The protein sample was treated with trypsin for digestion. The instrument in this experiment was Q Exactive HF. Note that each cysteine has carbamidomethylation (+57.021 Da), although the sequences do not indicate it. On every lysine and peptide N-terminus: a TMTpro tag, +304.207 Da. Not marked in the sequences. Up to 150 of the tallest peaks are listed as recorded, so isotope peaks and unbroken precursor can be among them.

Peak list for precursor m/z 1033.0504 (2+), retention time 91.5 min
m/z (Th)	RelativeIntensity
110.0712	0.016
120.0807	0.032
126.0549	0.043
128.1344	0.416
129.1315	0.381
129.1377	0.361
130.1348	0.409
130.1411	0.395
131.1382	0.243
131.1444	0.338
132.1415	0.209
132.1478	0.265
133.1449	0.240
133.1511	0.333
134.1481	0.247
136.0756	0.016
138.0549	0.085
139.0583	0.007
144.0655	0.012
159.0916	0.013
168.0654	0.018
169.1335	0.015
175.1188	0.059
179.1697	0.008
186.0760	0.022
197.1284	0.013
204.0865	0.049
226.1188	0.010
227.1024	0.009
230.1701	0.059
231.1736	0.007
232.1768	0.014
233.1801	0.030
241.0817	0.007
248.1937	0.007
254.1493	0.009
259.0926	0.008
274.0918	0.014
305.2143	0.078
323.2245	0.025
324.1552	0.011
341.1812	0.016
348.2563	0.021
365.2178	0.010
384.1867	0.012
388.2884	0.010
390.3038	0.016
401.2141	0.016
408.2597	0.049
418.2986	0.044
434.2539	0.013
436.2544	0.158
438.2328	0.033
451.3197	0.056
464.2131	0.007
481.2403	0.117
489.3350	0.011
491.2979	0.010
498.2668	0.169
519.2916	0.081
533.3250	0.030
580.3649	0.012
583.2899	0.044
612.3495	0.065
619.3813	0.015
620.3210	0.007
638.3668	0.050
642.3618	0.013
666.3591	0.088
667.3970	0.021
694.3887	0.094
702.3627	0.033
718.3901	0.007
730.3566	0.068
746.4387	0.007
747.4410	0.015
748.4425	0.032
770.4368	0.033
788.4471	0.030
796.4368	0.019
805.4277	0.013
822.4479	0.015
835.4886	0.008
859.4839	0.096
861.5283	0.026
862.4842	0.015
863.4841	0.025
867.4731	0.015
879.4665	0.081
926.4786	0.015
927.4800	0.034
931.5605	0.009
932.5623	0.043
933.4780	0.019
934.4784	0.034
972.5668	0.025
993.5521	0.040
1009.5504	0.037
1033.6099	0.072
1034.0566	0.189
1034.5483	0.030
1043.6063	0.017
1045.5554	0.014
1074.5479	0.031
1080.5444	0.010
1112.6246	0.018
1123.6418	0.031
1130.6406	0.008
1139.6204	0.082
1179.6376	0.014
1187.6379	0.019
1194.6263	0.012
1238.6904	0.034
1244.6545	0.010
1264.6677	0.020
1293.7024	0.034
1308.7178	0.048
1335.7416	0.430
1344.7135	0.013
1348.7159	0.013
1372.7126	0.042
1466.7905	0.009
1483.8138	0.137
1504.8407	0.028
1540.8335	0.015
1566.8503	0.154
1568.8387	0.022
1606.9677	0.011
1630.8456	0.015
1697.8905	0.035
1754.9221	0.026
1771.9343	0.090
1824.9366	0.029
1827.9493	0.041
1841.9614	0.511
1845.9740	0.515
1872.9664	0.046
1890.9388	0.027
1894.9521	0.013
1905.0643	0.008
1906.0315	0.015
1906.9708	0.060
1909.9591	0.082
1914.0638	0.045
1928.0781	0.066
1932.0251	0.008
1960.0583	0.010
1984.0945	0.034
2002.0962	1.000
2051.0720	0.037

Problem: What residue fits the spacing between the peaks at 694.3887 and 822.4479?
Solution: The residue mass of glutamine (Q) is 128.0586, which matches the gap of 128.0592.

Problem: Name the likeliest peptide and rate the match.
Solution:
#1 MM(+15.99)FPVFLGQPVPPER (prob. 0.95)

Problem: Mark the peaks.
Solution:
175.1188 → y(1)+
401.2141 → y(3)+
498.2668 → y(4)+
694.3887 → y(6)+
822.4479 → y(7)+
879.4665 → y(8)+
1139.6204 → y(10)+
1238.6904 → y(11)+
1335.7416 → y(12)+
436.2544 → b(1)+
583.2899 → b(2)+
730.3566 → b(3)+
926.4786 → b(5)+
384.1867 → y(3)-NH3+
481.2403 → y(4)-NH3+
805.4277 → y(7)-NH3+
519.2916 → b(2)-CH4SO+
666.3591 → b(3)-CH4SO+
862.4842 → b(5)-CH4SO+
1009.5504 → b(6)-CH4SO+
1872.9664 → b(14)-H2O+
408.2597 → a(1)+
702.3627 → a(3)+
324.1552 → int. PPE
642.3618 → int. PVFLGQ
120.0807 → Imm-F
305.2143 → cleaved tag
128.1344 → reporter ion
129.1315 → reporter ion
129.1377 → reporter ion
130.1348 → reporter ion
130.1411 → reporter ion
131.1382 → reporter ion
131.1444 → reporter ion
132.1415 → reporter ion
132.1478 → reporter ion
133.1449 → reporter ion
133.1511 → reporter ion
134.1481 → reporter ion

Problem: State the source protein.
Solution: glutathione transferase (Gstt3, A0A8I6GKZ0), residues 175 to 189.

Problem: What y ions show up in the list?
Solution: y1, y3, y4, y6, y7, y8, y10, y11 and y12.